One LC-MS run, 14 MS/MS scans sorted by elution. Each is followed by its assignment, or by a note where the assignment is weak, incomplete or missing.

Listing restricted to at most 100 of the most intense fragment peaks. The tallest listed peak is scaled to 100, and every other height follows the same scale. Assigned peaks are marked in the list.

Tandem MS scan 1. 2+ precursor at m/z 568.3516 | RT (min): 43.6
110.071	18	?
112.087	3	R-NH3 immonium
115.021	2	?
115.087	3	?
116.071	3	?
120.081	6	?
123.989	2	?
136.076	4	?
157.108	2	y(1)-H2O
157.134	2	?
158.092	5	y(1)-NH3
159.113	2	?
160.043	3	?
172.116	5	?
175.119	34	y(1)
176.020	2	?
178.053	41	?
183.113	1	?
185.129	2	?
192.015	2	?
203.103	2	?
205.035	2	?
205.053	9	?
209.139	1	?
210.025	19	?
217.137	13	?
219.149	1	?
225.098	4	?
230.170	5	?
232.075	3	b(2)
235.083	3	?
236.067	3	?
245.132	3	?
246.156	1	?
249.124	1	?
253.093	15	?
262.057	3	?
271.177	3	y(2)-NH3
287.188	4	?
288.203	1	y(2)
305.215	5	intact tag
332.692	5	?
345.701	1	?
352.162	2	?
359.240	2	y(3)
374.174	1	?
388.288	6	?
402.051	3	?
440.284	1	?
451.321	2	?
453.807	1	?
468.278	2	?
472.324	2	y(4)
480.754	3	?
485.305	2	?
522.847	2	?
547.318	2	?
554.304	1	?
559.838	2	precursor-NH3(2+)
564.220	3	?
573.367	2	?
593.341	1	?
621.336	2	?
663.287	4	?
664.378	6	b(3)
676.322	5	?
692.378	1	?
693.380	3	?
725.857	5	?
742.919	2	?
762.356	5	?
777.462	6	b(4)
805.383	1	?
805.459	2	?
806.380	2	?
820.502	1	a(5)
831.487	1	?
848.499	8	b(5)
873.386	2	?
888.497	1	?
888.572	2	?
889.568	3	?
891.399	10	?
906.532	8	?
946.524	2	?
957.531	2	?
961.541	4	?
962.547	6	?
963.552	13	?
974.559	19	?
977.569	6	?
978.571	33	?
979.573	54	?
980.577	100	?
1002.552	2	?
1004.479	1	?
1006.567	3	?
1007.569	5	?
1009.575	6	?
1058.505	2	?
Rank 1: AC(cam)K(tmtpro)LAIR
Estimated confidence: 50%

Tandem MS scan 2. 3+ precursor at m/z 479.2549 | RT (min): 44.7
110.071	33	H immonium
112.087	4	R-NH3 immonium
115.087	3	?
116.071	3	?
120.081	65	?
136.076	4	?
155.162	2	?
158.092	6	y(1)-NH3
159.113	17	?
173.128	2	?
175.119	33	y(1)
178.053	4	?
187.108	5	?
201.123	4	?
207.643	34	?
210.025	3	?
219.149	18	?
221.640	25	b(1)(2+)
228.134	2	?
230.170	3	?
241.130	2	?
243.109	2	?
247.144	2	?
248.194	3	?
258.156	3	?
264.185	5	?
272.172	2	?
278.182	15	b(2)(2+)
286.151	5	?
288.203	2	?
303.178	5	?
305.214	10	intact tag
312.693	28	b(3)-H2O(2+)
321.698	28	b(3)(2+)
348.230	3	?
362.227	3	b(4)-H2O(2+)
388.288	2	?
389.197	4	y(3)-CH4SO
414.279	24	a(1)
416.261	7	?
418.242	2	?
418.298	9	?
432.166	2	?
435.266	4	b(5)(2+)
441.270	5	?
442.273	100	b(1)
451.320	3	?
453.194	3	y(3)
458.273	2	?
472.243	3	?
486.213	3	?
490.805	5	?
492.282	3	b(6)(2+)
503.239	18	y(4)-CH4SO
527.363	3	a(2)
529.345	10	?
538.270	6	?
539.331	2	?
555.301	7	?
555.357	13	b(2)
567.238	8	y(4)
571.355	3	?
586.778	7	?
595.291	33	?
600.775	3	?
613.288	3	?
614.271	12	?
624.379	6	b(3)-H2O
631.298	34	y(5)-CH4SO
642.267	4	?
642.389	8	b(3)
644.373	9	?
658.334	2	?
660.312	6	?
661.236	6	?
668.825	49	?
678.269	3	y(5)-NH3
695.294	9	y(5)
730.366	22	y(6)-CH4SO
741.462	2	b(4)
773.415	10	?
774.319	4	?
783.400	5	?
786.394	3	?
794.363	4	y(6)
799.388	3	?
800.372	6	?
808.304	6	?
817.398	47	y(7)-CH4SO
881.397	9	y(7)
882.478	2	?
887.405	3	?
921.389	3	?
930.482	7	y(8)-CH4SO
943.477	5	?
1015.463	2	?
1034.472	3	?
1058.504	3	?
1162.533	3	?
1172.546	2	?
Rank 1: (tmtpro)-HISVQNM(ox)MR
Estimated confidence: 60%
Could also be: (tmtpro)-HISVQNMM(ox)R (confidence 40%)

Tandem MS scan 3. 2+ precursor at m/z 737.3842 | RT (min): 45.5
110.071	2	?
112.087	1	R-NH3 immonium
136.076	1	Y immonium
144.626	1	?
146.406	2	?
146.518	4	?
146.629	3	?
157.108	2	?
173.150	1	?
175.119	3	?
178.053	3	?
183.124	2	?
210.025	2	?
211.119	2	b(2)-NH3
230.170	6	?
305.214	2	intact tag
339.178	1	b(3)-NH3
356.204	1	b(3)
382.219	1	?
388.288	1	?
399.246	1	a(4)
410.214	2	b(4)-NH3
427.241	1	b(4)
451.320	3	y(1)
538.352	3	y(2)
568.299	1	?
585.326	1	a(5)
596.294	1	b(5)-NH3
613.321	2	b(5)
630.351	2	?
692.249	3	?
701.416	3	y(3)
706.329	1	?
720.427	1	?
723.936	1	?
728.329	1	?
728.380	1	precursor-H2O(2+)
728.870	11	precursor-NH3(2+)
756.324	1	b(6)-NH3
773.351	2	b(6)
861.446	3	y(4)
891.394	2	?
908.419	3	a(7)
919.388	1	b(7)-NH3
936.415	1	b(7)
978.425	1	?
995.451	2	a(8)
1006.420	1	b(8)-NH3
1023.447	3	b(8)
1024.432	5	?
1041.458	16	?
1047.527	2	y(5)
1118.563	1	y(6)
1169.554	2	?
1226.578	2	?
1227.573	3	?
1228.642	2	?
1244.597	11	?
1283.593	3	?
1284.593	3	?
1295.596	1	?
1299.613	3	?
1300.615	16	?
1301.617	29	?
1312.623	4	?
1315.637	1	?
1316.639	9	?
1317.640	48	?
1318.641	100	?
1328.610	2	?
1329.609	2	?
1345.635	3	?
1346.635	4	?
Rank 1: RAQAWC(cam)YSK(tmtpro)
Estimated confidence: 95%

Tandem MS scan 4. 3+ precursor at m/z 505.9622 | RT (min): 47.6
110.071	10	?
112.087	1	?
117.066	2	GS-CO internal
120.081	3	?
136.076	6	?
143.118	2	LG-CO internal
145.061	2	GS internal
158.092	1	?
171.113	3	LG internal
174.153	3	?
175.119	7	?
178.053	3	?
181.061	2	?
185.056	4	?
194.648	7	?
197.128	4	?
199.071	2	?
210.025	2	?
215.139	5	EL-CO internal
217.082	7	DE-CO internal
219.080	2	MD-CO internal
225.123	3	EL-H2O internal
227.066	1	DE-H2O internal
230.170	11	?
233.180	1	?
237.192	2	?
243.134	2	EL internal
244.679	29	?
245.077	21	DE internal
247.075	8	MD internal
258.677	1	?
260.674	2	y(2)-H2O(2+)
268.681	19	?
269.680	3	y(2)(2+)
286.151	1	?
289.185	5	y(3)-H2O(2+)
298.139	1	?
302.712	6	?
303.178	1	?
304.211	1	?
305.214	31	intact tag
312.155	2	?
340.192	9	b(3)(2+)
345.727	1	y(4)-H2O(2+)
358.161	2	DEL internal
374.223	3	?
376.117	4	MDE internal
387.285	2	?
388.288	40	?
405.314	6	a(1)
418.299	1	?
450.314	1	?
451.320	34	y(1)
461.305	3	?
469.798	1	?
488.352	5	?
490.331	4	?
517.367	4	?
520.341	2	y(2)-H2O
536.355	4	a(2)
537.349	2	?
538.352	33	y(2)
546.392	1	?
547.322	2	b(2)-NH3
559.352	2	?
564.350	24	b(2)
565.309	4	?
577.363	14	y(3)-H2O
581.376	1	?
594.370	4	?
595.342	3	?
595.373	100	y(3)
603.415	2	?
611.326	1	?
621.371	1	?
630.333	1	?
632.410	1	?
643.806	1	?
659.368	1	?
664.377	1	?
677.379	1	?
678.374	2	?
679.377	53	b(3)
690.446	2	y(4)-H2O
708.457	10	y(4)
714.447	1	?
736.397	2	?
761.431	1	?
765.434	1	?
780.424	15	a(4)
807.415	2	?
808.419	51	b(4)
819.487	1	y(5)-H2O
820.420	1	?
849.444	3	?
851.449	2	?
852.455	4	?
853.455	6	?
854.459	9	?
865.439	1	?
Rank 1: K(tmtpro)MDELGSK(tmtpro)
Estimated confidence: 85%

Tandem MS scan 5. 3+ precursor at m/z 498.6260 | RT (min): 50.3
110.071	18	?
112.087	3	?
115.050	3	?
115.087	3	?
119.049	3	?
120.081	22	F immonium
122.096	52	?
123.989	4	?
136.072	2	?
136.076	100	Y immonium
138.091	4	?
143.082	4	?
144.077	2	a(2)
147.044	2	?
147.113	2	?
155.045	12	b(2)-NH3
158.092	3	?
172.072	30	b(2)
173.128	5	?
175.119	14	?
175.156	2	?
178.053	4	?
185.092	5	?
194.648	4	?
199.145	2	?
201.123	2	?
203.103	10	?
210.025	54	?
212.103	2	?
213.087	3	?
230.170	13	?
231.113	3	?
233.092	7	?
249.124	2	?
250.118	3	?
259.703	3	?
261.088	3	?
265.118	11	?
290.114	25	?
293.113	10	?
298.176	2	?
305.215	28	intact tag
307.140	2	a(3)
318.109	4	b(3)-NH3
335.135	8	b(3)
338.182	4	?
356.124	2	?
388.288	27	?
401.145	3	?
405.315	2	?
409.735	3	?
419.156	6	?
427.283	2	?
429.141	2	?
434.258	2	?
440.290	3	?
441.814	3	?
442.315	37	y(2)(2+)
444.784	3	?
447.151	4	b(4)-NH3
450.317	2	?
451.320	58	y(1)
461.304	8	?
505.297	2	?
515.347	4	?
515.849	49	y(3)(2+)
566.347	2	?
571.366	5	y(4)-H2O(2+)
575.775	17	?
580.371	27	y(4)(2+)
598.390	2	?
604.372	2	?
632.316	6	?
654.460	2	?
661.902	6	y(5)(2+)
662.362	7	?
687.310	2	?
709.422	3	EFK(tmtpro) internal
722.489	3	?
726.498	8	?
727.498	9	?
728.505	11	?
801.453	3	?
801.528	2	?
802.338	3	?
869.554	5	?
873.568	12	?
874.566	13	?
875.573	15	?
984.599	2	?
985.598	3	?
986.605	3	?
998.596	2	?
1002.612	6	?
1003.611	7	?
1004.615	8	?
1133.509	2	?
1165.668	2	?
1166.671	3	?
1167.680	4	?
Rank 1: GNYEFK(tmtpro)K(tmtpro)
Estimated confidence: 98%

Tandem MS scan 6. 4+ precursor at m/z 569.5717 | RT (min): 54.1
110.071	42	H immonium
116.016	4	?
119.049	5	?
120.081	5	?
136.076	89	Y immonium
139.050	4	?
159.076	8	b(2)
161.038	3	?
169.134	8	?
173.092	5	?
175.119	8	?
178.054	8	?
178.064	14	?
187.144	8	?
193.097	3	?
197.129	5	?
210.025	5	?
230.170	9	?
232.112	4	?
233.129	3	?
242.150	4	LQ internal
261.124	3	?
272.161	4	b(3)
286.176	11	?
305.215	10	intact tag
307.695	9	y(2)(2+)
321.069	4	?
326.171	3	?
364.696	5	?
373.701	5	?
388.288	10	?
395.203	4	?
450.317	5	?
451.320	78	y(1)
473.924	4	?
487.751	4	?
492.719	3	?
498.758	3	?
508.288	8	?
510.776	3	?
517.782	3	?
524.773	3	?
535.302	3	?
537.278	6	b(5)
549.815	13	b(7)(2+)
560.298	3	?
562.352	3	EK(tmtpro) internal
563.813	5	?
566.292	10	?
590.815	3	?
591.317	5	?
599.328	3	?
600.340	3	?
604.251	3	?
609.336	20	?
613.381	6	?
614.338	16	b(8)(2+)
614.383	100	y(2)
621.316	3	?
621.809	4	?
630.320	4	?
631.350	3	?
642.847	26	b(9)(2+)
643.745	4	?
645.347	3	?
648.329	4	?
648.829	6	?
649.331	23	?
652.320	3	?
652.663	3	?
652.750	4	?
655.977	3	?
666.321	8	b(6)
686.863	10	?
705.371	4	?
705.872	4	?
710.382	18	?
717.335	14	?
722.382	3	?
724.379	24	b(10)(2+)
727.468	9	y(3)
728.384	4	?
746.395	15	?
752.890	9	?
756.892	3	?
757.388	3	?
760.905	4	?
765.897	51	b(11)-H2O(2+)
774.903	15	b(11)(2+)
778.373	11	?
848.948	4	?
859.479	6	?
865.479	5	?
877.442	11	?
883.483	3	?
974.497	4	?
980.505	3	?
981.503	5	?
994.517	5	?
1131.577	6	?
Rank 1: SALQHEK(tmtpro)EGYTIYK(tmtpro)
Estimated confidence: 99%

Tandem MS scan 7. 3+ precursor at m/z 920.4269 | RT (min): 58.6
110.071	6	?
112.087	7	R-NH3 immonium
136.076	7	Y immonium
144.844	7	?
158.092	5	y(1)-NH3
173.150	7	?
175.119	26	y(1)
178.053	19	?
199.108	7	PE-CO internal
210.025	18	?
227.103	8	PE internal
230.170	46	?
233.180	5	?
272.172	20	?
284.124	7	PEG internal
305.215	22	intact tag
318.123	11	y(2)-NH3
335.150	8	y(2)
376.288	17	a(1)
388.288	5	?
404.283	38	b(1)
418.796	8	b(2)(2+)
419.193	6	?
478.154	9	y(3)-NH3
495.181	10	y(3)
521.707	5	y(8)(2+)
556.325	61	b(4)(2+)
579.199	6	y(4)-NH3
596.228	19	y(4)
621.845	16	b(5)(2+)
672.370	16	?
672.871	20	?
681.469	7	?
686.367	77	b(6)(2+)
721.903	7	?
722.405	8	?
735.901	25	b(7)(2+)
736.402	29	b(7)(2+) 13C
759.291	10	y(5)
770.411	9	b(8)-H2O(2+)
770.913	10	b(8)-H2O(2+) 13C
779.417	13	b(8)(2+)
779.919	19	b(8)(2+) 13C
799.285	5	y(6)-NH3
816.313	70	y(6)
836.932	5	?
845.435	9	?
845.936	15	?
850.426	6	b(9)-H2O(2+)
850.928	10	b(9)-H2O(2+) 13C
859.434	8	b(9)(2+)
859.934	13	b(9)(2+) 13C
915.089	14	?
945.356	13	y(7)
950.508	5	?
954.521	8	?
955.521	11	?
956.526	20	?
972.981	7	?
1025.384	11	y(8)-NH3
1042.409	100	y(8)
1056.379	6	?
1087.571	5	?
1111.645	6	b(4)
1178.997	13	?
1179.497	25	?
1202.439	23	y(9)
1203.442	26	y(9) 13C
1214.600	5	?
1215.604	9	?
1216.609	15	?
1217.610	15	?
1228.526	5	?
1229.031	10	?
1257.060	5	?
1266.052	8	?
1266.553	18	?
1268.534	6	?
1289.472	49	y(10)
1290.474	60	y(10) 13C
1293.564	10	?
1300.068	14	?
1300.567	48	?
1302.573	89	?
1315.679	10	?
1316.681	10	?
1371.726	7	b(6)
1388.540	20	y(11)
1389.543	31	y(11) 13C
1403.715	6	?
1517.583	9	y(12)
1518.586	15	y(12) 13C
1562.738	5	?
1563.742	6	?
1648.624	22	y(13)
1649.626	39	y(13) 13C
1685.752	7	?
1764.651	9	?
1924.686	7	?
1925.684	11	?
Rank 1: (tmtpro)-VK(tmtpro)C(cam)DMEVSC(cam)PEGYTC(cam)C(cam)R
Estimated confidence: 99%

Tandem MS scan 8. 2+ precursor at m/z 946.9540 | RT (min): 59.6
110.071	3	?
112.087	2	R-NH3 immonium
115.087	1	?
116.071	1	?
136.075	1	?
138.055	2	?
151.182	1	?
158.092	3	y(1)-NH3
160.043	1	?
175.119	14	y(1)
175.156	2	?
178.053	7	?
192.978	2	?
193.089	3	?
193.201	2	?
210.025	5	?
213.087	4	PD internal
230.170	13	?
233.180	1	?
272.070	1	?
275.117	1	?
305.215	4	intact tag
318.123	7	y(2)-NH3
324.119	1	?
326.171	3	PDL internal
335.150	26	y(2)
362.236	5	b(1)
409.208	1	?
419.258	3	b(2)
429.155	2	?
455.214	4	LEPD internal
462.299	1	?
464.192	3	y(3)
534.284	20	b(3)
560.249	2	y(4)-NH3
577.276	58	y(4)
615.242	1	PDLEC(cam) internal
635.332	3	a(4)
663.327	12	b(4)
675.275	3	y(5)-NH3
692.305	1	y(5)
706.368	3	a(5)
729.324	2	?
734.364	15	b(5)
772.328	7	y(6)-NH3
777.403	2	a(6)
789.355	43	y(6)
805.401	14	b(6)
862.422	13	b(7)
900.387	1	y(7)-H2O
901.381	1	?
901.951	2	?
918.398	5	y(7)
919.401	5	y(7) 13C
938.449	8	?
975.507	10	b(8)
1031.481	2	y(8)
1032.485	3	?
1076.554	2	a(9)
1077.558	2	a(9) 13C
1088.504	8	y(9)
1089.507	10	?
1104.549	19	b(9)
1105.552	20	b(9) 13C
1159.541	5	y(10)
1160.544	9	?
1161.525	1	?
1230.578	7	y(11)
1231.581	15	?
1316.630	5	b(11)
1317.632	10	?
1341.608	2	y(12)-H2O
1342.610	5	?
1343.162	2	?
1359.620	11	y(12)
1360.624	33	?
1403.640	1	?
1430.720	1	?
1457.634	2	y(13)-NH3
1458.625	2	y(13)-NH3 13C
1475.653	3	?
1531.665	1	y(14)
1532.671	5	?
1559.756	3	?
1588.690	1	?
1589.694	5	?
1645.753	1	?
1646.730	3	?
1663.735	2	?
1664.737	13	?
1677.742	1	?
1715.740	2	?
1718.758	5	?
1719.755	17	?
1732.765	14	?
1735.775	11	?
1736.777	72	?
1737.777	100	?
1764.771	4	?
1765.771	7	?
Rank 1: (tmtpro)-GGDEAAGLEPDLEC(cam)R
Estimated confidence: 99%

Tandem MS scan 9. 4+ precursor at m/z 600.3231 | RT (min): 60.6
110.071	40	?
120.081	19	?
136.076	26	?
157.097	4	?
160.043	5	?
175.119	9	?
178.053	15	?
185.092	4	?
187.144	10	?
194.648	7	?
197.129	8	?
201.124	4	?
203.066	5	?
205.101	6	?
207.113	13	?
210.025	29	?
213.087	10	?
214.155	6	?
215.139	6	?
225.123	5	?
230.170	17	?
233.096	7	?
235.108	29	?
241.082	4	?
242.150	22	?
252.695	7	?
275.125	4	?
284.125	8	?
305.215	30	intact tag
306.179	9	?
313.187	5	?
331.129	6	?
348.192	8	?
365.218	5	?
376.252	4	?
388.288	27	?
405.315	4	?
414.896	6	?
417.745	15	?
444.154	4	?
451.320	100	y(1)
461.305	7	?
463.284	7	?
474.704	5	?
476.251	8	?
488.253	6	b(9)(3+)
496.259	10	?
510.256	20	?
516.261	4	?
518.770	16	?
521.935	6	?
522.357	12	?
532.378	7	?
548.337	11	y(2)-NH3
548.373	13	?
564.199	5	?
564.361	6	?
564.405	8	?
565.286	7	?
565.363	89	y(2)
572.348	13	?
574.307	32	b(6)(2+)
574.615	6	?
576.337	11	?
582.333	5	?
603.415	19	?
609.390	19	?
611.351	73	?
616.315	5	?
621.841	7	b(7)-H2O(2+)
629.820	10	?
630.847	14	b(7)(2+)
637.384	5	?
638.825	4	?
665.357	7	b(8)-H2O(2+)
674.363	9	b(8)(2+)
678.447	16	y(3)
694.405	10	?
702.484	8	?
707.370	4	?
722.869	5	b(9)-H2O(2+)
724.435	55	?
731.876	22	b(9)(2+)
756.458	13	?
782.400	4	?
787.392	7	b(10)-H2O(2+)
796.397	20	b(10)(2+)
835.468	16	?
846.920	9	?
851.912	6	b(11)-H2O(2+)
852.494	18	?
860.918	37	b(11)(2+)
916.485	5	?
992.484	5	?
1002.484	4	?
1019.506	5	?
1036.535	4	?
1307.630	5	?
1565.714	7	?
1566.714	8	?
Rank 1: RDC(cam)PWK(tmtpro)ISDEEINK(tmtpro)
Estimated confidence: 99%

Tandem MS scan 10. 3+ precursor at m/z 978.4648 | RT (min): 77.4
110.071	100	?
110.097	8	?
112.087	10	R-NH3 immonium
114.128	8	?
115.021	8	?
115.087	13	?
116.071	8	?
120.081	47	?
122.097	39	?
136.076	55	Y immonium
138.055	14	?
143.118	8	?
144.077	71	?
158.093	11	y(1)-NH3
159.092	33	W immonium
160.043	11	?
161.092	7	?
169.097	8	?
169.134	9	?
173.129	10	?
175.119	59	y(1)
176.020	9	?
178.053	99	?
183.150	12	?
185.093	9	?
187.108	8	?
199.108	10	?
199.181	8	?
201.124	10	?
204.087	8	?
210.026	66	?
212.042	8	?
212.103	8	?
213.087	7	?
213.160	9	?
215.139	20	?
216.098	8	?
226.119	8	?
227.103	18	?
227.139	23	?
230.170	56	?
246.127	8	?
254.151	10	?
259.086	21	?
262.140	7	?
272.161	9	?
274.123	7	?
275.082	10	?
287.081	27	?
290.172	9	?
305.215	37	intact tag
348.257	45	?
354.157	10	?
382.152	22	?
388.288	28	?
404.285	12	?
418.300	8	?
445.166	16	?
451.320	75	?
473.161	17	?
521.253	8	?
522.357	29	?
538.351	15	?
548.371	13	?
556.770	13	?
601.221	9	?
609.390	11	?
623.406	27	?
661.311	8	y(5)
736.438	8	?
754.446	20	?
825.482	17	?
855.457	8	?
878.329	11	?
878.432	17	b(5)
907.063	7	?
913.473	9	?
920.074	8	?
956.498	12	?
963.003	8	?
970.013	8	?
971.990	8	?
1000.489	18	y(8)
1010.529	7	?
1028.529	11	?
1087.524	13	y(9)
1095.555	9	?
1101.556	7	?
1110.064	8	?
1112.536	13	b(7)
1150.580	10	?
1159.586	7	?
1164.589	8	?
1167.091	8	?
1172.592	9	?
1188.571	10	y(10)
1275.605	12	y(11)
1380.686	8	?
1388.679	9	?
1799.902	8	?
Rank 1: (tmtpro)-SWGENYAASSGLMSTSPELC(cam)PTQR
Estimated confidence: 90%

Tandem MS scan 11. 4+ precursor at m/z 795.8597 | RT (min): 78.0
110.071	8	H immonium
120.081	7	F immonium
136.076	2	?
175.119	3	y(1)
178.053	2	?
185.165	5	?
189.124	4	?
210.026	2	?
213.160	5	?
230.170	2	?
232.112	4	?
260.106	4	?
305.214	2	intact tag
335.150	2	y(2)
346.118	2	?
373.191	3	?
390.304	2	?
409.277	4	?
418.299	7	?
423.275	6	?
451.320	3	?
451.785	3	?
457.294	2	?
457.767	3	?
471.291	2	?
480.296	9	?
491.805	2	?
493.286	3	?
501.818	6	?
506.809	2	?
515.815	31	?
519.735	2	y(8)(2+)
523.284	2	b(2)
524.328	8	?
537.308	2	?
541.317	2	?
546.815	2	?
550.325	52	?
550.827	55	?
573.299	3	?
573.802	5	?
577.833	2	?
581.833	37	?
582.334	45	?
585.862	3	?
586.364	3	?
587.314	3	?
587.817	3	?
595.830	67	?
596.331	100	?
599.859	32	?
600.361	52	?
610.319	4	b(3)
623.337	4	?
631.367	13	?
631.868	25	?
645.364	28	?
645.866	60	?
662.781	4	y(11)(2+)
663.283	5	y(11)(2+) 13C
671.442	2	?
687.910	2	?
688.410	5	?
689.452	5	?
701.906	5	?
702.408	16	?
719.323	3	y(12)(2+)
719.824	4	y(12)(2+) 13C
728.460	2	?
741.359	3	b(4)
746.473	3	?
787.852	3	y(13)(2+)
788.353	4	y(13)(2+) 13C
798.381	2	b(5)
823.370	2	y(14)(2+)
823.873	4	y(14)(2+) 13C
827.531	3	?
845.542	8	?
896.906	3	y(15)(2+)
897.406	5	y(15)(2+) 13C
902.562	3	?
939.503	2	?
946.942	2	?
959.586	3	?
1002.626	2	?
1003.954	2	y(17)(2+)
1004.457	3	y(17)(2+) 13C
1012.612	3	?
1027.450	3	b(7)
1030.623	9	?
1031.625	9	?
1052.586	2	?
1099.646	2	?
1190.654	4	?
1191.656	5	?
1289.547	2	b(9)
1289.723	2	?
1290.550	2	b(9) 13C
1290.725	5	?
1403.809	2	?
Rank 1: (tmtpro)-SMSMGNDFDVFAHIGNDTSETREC(cam)R
Estimated confidence: 90%

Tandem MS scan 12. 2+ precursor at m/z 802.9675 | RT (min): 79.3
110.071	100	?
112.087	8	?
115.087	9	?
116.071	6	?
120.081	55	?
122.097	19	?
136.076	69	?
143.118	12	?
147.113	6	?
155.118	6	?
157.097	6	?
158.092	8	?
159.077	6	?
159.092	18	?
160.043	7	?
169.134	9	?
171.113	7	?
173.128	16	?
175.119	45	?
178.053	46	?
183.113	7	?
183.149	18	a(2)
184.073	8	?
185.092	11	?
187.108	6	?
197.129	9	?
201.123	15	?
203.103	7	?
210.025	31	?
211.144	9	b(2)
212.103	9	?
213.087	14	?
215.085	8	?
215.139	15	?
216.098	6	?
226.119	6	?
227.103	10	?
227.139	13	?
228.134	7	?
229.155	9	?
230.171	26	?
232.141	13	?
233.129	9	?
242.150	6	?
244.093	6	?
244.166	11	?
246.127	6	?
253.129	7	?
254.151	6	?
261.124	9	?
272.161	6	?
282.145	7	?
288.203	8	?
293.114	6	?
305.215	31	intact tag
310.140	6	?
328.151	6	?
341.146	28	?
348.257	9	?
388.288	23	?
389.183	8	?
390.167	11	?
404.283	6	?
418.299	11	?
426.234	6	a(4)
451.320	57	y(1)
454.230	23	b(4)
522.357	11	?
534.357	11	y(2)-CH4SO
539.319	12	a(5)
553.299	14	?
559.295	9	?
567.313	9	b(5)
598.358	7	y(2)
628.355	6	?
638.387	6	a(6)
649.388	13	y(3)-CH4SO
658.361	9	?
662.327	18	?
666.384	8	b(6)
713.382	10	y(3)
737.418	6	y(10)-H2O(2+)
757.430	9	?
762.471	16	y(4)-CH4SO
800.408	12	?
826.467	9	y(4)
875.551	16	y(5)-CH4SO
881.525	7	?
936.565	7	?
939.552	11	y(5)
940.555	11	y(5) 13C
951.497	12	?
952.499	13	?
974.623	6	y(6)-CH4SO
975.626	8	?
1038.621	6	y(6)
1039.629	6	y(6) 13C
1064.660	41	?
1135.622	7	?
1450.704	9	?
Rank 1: IPDQLVILDM(ox)K(tmtpro)
Estimated confidence: 90%

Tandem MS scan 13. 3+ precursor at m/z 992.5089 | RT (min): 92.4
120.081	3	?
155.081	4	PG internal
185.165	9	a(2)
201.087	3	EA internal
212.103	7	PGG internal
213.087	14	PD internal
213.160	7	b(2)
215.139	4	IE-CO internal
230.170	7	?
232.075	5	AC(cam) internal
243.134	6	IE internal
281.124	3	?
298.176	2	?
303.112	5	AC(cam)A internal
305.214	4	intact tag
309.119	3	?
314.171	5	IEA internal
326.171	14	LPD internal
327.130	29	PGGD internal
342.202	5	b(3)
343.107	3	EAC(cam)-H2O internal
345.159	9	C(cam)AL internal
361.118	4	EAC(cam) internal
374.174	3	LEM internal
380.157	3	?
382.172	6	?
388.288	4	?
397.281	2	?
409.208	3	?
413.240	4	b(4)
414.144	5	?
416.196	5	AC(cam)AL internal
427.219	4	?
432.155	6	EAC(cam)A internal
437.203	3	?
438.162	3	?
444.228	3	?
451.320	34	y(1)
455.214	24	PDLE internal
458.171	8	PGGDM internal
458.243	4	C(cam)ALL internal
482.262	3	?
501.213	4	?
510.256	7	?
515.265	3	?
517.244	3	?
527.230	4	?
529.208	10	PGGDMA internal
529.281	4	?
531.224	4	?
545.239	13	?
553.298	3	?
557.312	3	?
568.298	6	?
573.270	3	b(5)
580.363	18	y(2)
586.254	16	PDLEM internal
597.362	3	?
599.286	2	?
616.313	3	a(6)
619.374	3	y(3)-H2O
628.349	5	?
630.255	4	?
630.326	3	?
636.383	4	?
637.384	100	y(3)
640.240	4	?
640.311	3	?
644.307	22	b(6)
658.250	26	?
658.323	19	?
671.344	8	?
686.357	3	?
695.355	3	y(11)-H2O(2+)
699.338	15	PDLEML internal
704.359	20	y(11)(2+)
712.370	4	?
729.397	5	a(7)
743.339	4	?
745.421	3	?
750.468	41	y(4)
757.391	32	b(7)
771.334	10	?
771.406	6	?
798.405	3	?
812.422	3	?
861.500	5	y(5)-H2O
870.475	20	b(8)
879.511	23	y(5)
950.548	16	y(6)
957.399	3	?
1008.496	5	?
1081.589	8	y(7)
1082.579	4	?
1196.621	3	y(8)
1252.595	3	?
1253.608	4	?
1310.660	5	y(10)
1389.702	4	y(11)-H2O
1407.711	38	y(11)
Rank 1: VIEAC(cam)ALLPDLEMLPGGDMAEIGEK(tmtpro)
Estimated confidence: 99%

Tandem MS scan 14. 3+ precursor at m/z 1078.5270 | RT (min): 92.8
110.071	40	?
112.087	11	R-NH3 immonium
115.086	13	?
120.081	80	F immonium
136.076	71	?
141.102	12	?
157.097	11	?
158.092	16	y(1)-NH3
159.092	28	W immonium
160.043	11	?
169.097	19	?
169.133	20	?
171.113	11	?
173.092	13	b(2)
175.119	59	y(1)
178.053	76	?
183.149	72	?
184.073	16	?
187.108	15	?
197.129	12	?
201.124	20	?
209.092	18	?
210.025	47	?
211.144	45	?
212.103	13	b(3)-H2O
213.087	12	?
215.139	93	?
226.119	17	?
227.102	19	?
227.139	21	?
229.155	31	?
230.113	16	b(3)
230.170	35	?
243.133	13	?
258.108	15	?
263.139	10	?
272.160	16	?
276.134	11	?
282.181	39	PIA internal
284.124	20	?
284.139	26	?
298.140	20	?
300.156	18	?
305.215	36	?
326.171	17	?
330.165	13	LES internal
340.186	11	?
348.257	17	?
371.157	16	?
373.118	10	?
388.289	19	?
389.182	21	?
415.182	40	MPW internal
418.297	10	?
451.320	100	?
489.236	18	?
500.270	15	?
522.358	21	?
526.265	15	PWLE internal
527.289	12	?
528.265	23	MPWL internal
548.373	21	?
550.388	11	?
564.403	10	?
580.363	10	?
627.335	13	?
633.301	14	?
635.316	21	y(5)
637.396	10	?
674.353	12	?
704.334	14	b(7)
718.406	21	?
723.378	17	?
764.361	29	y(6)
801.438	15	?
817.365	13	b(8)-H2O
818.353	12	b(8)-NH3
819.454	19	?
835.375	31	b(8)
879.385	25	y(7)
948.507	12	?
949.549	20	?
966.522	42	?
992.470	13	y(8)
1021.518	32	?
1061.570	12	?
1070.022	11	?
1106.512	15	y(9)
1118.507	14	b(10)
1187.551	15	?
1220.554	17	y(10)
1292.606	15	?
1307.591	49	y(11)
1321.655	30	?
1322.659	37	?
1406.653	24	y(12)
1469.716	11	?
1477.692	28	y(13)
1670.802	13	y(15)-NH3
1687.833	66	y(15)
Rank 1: TAGAQFQMPWLESVPIAVSNNIDESELMR
Estimated confidence: 99%

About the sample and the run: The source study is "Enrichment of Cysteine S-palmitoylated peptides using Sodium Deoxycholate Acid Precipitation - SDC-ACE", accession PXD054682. Species listed for the study: Acyrthosiphon pisum and Mus musculus. Conditions of this sample: material: tissue membrane protein fraction (pooled TMT mix of six tissues); tmt channels: kidney, heart, brain, liver, brown adipose tissue, white adipose tissue (2 replicates each), tissue mixture; extract: SDC-ACE enriched de-palmitoylated peptides; method: TMTpro labelling, high pH RP fractionation, Orbitrap Exploris 480, HCD; fraction: high pH fraction 04. Digestion was done with trypsin. Fragmentation method: HCD.